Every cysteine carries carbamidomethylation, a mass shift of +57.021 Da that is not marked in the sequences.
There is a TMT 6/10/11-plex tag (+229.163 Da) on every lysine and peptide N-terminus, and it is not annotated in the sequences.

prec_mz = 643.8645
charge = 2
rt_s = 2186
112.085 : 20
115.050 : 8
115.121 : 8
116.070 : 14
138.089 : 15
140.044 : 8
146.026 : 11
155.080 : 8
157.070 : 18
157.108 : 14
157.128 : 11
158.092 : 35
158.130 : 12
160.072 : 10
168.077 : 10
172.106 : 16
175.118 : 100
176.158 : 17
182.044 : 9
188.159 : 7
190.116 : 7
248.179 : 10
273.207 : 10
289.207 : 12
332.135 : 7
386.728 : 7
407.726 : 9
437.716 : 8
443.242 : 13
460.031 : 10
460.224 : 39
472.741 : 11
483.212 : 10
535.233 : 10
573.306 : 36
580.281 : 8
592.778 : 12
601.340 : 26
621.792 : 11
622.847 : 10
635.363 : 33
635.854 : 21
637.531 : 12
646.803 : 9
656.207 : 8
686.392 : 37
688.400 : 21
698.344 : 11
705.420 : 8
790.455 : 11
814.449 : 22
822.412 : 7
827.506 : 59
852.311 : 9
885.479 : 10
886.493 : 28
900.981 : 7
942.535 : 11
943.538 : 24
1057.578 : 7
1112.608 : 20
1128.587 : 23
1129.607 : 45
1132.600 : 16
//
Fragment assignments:
175.118 y1 +R
601.340 y5
827.506 y7 +LI
942.535 y8 +D
460.224 b2 +DD
573.306 b3 +L
686.392 b4 +I
814.449 b5 +Q
885.479 b6 +A
1112.608 b8 +LN
157.108 y1-H2O
158.092 y1-NH3
112.085 R-NH3 immonium
Matches:
- DDLIQALNR 99%
Calculated mass: 1285.7193 Da
Matched intensity: 40%
Bonds covered: 7 of 8
Residues whose order the peaks leave open: L7-N8

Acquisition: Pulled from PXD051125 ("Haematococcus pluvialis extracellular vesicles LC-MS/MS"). The study profiles the proteins of extracellular vesicles isolated from the culture medium of the microalga Haematococcus pluvialis at three growth stages (green vegetative motile, green nonmotile, red nonmotile cyst), grown under high light and sodium acetate stress. Two biological replicates per stage were TMT-labelled, pooled, and fractionated by HPLC before LC-MS/MS. The sample: organism: Haematococcus pluvialis; material: extracellular vesicles from culture medium; treatment: high light (350 µmol/m2/s) and sodium acetate (45 mM) stress; extract: exosome protein extraction kit, tryptic peptides; method: TMT labelling, HPLC fractionation, LC-MS/MS. The protease here was trypsin.